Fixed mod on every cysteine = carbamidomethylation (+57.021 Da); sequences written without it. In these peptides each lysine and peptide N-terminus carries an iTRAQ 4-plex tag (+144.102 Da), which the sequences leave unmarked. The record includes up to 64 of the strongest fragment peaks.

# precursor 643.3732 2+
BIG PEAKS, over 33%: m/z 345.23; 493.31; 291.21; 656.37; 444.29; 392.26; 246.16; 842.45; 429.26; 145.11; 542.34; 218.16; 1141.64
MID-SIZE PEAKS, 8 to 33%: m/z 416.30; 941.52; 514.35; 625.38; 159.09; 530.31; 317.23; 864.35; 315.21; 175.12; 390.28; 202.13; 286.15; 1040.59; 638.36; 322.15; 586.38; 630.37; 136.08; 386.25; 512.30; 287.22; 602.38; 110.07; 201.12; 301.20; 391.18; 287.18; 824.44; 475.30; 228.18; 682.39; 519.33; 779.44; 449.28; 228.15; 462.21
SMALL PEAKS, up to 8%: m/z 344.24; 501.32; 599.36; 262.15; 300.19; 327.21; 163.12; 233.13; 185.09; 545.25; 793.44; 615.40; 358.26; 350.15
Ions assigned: y1 +K 291.21, y2 +T 392.26, y3 +T 493.31, y4 +Y 656.37, y5 +W 842.45, y6 +V 941.52, y7 +V 1040.59, b1 +T 246.16, b2 +V 345.23, b3 +V 444.29, b4 +W 630.37, b5 +Y 793.44, y3-H2O 475.30, y4-H2O 638.36, y5-H2O 824.44, b2-H2O 327.21, a1 218.16, a2 317.23, a3 416.30, a4 602.38, int VW 286.15, int WY-CO 322.15, int WY 350.15, imm Y 136.08, imm W 159.09, intact tag 145.11
Best hit: TVVWYTTK - confident, 99%
PTMs: only the fixed ones
Molecular formula: C56[13C]6H96N12[15N]2O15
Calculated monoisotopic mass: 1284.7322 Da
Matched intensity: 66%
Observed mass: 1284.732 Da

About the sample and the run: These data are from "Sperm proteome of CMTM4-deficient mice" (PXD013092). This one is from Mus musculus. The sample: material: sperm; itraq mix: Cmtm4 knockout and wild type. enzyme=trypsin. Source instrument: Q Exactive.